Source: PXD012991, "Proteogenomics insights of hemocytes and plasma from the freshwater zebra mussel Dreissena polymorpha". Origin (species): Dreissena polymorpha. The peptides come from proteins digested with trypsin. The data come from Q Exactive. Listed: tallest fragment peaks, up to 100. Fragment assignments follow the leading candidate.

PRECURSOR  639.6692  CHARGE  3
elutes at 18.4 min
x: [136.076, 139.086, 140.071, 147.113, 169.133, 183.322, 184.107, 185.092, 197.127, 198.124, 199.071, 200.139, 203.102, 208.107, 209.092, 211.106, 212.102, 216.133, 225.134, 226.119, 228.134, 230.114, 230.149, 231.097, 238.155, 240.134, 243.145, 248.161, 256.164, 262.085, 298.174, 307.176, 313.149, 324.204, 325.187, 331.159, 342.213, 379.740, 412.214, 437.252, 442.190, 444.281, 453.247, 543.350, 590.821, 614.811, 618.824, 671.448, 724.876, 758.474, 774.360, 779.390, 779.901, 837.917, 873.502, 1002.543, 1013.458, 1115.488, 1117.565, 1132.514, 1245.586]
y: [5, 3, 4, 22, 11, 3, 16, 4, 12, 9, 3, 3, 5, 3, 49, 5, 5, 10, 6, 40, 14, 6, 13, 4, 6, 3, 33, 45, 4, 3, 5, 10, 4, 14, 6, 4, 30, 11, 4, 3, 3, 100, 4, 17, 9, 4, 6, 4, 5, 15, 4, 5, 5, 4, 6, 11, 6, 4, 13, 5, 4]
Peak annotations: 147.113 is y1; 169.133 is internal-VP-28; 185.092 is internal-TT-18; 197.127 is internal-VP; 198.124 is internal-SK-18; 200.139 is internal-VQ-28; 203.102 is internal-TT; 212.102 is internal-QT-18; 216.133 is internal-SK; 225.134 is b2-18; 226.119 is b2-17; 228.134 is internal-VQ; 230.114 is internal-QT; 230.149 is y2-18; 243.145 is b2; 248.161 is y2; 298.174 is internal-PVT; 313.149 is internal-QTT-18; 324.204 is b3-18; 325.187 is b3-17; 331.159 is internal-QTT; 342.213 is b3; 379.740 is y7^2+; 437.252 is y8^2+; 444.281 is y4; 453.247 is b4-17; 543.350 is y5; 614.811 is y11-17^2+; 671.448 is y6; 758.474 is y7; 779.390 is y14-18^2+; 837.917 is y15^2+; 873.502 is y8; 1002.543 is y9; 1117.565 is y10
Putative peptide: NKVQTTQDEDSKVPVTK 99%
Error: +0.4 ppm
Share of listed intensity explained: 74%
Bonds covered: 11 of 16
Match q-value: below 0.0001
Taxon: Dreissena polymorpha